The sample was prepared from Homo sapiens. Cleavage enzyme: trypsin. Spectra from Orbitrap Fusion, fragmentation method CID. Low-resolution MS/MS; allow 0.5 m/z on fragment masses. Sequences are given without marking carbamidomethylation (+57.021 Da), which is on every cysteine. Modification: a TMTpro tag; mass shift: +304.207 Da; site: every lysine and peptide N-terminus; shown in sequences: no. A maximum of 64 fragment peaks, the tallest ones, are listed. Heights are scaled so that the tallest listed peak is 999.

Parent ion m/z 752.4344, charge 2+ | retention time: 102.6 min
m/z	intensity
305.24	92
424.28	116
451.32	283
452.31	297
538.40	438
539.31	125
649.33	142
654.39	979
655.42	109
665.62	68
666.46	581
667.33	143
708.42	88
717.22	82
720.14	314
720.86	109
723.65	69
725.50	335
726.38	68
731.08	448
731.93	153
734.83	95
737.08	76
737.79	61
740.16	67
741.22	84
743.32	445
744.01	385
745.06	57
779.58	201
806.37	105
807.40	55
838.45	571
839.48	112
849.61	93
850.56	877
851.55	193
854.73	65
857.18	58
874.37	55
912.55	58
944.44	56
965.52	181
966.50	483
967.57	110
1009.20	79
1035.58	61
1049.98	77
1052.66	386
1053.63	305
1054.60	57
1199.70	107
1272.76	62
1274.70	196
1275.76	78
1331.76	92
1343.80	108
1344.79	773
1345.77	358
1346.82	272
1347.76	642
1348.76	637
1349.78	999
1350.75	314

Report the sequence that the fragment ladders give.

Neutral mass 1502.854 Da (precursor m/z 752.4344, 2+).

y fragments, read from the C-terminus, starting with one water and one proton (19.018):
y1 451.32: +432.30 = K(+304.21)
y2 538.40: +87.08 = S
y3 666.46: +128.06 = Q
y4 779.58: +113.12 = L/I
y5 850.56: +70.98 = A
y6 965.52: +114.96 = D
y7 1052.66: +87.14 = S
Subtracting the last y ion from MH+: 451.20 = F with the terminal +304.21

With a proton (1.007) as the starting point, the b ladder from the N-terminus reads:
b1 452.31: +451.30 = F with the terminal +304.21
b2 539.31: +87.00 = S
b3 654.39: +115.08 = D
b4 725.50: +71.11 = A
b5 838.45: +112.95 = L/I
b6 966.50: +128.05 = Q
The gap from the last b ion to the whole peptide (MH+, less water) is 519.35, which corresponds to a mass that would fit K(+304.21) + S

Record: peptide FSDAIQSK, matched; mass 1502.859 Da, calculated. The mass differences alone cannot distinguish L from I.

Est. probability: 0.99
Annotation:
424.28  a(1)
451.32  y(1)
452.31  b(1)
538.40  y(2)
539.31  b(2)
654.39  b(3)
655.42  b(3) isotope
666.46  y(3)
667.33  y(3) isotope
725.50  b(4)
726.38  b(4) isotope
743.32  precursor-H2O++
779.58  y(4)
838.45  b(5)
839.48  b(5) isotope
850.56  y(5)
851.55  y(5) isotope
965.52  y(6)
966.50  b(6)
967.57  b(6) isotope
1052.66  y(7)